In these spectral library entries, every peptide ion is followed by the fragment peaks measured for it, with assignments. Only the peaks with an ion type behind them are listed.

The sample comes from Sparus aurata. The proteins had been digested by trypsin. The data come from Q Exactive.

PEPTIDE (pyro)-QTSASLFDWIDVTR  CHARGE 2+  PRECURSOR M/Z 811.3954
175.119/310 y1
300.118/308 b3
371.154/315 b4
375.234/491 y3
440.176/817 b5-H2O
490.260/381 y4
789.424/971 y6
904.446/658 y7
905.453/749 y7 13C
1051.517/967 y8
1052.519/999 y8 13C
Estimated confidence: firm, 99%